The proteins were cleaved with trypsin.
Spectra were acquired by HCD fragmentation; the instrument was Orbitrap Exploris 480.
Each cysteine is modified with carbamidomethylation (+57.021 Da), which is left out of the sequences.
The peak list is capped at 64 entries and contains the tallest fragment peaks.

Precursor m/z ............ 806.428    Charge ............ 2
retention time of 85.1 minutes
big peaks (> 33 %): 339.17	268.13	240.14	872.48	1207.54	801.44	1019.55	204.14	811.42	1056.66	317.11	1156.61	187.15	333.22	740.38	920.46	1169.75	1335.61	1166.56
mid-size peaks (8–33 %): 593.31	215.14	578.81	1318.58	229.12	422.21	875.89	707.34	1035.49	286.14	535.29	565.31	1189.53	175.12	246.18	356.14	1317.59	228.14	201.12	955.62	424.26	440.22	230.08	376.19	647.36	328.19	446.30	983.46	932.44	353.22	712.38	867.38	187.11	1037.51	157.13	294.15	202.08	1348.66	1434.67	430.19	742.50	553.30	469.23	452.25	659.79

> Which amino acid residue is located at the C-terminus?
K (lysine).

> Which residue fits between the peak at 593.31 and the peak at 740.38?
The gap equals 147.07 and corresponds to phenylalanine (F), which has a residue mass of 147.07.

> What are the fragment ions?
m/z 246.18: y2+
m/z 333.22: y3+
m/z 446.30: y4+
m/z 801.44: y7+
m/z 872.48: y8+
m/z 1019.55: y9+
m/z 1156.61: y10+
m/z 578.81: y10++
m/z 229.12: b2+
m/z 328.19: b3+
m/z 593.31: b5+
m/z 740.38: b6+
m/z 811.42: b7+
m/z 1037.51: b9+
m/z 1166.56: b10+
m/z 1348.66: b12-H2O+
m/z 201.12: a2+
m/z 565.31: a5+
m/z 712.38: a6+
m/z 469.23: int(PEEI)

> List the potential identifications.
1. LDVQHFAPEEISVK	0.99

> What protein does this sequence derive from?
Heat shock protein 22.6 (Hsp22.6, B9VTS8), residues 75 to 88 (shared; other genes: 3).

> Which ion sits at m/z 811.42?
The identity of the m/z 811.42 peak is b7+: the first 7 residues (LDVQHFA), charge 1+.

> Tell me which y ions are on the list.
y2, y3, y4, y7, y8, y9 and y10.

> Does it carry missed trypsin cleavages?
There are none.